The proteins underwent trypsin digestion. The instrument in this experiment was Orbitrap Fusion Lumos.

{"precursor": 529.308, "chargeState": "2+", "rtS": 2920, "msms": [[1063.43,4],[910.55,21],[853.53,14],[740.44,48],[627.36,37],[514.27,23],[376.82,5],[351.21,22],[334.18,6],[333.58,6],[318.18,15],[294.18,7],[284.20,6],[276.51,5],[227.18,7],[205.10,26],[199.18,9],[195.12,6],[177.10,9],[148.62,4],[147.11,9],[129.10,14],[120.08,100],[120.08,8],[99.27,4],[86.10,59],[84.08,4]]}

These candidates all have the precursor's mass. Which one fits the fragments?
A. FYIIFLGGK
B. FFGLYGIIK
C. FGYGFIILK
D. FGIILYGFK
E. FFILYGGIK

D, namely FGIILYGFK. Looking at matched b and y ions, we get 2 for A, 2 for B, 4 for C, 10 for D and 2 for E.

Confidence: 0.99
Assigned peaks: 84.08 (K-NH3 immonium); 86.10 (L/I immonium); 120.08 (F immonium); 129.10 (y1-H2O); 147.11 (y1); 177.10 (a2); 199.18 (int(II-CO)); 205.10 (b2); 227.18 (int(II)); 284.20 (int(GII)); 294.18 (y2); 318.18 (b3); 334.18 (y3-NH3); 351.21 (y3); 514.27 (y4); 627.36 (y5); 740.44 (y6); 853.53 (y7); 910.55 (y8)